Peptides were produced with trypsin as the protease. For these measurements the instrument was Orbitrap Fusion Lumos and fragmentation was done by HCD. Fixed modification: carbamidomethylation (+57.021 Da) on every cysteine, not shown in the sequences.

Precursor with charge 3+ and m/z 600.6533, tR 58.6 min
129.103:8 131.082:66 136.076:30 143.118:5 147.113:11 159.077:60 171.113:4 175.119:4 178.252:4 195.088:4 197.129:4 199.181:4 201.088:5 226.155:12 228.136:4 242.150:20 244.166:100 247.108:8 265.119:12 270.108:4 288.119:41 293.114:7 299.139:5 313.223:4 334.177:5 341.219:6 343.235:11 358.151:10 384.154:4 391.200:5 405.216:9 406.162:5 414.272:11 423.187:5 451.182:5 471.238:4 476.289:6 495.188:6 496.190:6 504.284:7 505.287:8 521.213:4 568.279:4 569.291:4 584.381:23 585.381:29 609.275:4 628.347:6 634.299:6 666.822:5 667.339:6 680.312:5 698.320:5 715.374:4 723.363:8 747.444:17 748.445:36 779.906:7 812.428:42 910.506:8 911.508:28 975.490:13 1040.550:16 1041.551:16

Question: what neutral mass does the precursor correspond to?
Take the m/z, subtract 1.00728, multiply what remains by 3, and you get 1798.938 Da.

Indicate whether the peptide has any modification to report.
None to report.

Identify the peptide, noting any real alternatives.
AGIILYGHYPSPEVQR
Conf.: confident

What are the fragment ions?
136.076 immonium Y, 175.119 y1+, 242.150 b3+, 628.347 y5+, 666.822 y11++, 715.374 y6+, 723.363 y12++, 779.906 y13++, 812.428 y7+, 975.490 y8+
Probable second peptide in the scan: SAEYYGIAVPK (2+, m/z 599.31): 147.113 y1+, 159.077 b2+, 244.166 y2+, 288.119 b3+, 343.235 y3+, 414.272 y4+, 451.182 b4+, 584.381 y6+, 747.444 y7+, 910.506 y8+